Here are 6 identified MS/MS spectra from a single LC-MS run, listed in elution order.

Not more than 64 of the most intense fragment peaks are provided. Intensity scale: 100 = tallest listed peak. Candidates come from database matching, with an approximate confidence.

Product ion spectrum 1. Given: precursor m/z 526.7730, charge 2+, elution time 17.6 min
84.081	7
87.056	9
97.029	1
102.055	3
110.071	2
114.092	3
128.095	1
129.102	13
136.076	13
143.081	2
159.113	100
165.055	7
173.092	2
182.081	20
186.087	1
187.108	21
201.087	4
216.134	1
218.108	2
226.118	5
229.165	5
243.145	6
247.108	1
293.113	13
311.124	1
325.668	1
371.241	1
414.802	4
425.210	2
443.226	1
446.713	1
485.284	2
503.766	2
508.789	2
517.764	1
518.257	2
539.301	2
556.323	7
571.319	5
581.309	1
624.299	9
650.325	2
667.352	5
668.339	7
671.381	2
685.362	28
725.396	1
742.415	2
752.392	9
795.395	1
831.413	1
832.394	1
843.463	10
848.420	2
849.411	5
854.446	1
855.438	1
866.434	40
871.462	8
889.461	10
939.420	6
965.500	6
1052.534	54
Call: SVNKKNAEY
Match probability: 0.99
Modifications: none; Chemical formula: C45H73N13O16; Backbone bonds with an ion: 7 of 8; Organism: Homo sapiens
Explained peaks:
mz,ion
84.081,Imm-K-NH3
87.056,Imm-N
102.055,Imm-E
136.076,Imm-Y
159.113,a(2)
173.092,int AE-CO
182.081,y(1)
186.087,int NA
187.108,b(2)
201.087,int AE
243.145,int NK
293.113,y(2)-H2O
311.124,y(2)
371.241,int NKK
425.210,y(7)-NH3(2+)
443.226,int KNAE
485.284,int NKKN
517.764,parent-H2O(2+)
518.257,parent-NH3(2+)
624.299,y(5)
671.381,b(6)
725.396,b(7)-NH3
742.415,b(7)
752.392,y(6)
843.463,a(8)
848.420,y(7)-H2O
849.411,y(7)-NH3
854.446,b(8)-NH3
866.434,y(7)
871.462,b(8)
965.500,y(8)
1052.534,parent

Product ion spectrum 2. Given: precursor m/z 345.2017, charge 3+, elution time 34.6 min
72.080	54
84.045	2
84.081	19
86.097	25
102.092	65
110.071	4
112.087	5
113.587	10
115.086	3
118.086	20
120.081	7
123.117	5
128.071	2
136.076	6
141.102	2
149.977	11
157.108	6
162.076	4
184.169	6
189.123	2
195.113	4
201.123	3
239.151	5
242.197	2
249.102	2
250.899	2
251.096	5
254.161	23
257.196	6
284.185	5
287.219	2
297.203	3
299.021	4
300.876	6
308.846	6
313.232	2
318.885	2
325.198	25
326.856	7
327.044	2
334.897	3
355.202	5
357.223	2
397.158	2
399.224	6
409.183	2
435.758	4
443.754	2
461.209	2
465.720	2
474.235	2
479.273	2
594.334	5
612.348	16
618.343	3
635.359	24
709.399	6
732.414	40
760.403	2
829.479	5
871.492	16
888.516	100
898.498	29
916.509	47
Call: RPAPGRPPSV
Match probability: 0.99
Modifications: none; Chemical formula: C45H76N16O12; Backbone bonds with an ion: 7 of 9; Organism: Homo sapiens
Explained peaks:
mz,ion
72.080,Imm-V
112.087,Imm-R-NH3
118.086,y(1)
195.113,int PP
254.161,b(2)
297.203,a(3)
325.198,b(3)
355.202,y(7)(2+)
399.224,y(4)
479.273,b(5)
594.334,y(6)-H2O
612.348,y(6)
618.343,b(6)-NH3
709.399,y(7)
829.479,b(8)
888.516,a(9)
898.498,b(9)-H2O
916.509,b(9)

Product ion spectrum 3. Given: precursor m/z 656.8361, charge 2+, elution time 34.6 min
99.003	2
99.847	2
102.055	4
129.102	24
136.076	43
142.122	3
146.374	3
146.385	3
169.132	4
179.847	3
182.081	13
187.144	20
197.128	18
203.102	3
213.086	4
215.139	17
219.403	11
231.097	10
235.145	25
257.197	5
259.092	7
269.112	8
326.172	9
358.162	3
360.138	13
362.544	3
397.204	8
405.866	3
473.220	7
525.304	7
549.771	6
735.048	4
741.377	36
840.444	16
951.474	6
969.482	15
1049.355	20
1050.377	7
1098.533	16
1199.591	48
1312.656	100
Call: LTEEVSEKKSY
Match probability: 0.99
Modifications: none; Chemical formula: C57H93N13O22; Backbone bonds with an ion: 9 of 10; Organism: Homo sapiens
Explained peaks:
mz,ion
102.055,Imm-E
136.076,Imm-Y
182.081,y(1)
187.144,a(2)
197.128,b(2)-H2O
203.102,int TE-CO
213.086,int TE-H2O
215.139,b(2)
231.097,int TE
257.197,int KK
259.092,int EE
269.112,y(2)
326.172,b(3)-H2O
358.162,int EEV
360.138,int TEE
397.204,y(3)
473.220,b(4)
525.304,y(4)
549.771,y(9)(2+)
741.377,y(6)
840.444,y(7)
951.474,y(8)-H2O
969.482,y(8)
1098.533,y(9)
1199.591,y(10)
1312.656,parent

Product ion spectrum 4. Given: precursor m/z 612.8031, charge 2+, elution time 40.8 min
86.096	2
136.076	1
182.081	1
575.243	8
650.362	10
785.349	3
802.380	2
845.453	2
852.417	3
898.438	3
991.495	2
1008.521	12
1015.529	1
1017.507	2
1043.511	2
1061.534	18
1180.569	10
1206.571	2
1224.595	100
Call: TDRSDARLQY
Match probability: 0.99
Modifications: none; Chemical formula: C50H81N17O19; Backbone bonds with an ion: 5 of 9; Organism: Homo sapiens
Explained peaks:
mz,ion
86.096,Imm-L/I
136.076,Imm-Y
182.081,y(1)
575.243,b(5)
650.362,y(5)
785.349,b(7)-NH3
802.380,b(7)
852.417,y(7)
898.438,b(8)-NH3
991.495,y(8)-NH3
1008.521,y(8)
1015.529,a(9)
1043.511,b(9)
1224.595,parent

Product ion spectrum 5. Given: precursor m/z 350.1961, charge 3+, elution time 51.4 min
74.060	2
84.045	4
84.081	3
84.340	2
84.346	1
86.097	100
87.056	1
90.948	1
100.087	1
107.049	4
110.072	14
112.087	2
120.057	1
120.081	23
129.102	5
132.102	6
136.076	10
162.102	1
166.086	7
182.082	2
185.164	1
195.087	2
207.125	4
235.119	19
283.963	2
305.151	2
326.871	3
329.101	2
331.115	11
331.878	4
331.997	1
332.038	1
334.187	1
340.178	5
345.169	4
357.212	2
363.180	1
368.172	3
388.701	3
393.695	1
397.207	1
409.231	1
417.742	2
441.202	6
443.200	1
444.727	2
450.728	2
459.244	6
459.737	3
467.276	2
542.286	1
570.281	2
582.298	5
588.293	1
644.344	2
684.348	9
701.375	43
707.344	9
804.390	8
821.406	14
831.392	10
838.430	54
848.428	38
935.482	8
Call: IPHGMRPQL
Match probability: 0.99
Modifications: none; Chemical formula: C46H77N15O11S; Backbone bonds with an ion: 6 of 8; Organism: Homo sapiens
Explained peaks:
mz,ion
84.045,Imm-Q-NH3
86.097,Imm-L/I
110.072,Imm-H
112.087,Imm-R-NH3
132.102,y(1)
195.087,int HG
207.125,int PH-CO
235.119,int PH
345.169,int GMR
357.212,y(3)
450.728,b(8)-NH3(2+)
459.244,b(8)(2+)
459.737,y(8)-NH3(2+)
644.344,y(5)
684.348,y(6)-NH3
701.375,y(6)
821.406,y(7)-NH3
838.430,y(7)
935.482,y(8)

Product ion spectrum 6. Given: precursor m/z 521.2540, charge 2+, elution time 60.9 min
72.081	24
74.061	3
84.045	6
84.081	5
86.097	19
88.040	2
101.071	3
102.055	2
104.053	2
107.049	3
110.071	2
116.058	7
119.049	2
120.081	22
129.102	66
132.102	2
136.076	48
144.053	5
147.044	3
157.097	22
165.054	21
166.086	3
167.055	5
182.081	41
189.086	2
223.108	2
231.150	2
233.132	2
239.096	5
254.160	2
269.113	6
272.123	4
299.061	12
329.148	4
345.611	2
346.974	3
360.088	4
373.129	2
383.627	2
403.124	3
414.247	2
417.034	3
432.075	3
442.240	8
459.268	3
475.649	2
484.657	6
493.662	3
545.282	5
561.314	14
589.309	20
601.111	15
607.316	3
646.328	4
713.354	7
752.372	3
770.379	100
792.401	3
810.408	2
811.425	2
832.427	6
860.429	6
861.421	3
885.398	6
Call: GVDPRSTFY
Match probability: 0.98
Modifications: none; Chemical formula: C47H68N12O15; Backbone bonds with an ion: 4 of 8; Organism: Homo sapiens
Explained peaks:
mz,ion
72.081,Imm-V
74.061,Imm-T
88.040,Imm-D
120.081,Imm-F
129.102,a(2)
136.076,Imm-Y
157.097,b(2)
182.081,y(1)
189.086,int ST
254.160,int PR
272.123,b(3)
329.148,y(2)
442.240,int PRST
589.309,int PRSTF
713.354,b(7)
752.372,y(6)-H2O
770.379,y(6)
832.427,a(8)
860.429,b(8)
885.398,y(7)

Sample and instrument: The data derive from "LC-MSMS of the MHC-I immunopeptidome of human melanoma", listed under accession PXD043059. Sample source (organism): Homo sapiens. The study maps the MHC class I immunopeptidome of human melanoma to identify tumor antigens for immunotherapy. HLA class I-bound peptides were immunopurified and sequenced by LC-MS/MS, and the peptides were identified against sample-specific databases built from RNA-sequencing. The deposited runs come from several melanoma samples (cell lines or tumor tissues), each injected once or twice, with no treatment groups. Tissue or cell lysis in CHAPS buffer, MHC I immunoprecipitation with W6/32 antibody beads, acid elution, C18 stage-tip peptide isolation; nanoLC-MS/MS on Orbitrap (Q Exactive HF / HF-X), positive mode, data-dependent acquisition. Sample conditions: extract: MHC class I immunoprecipitated peptides. No protease was added before measurement.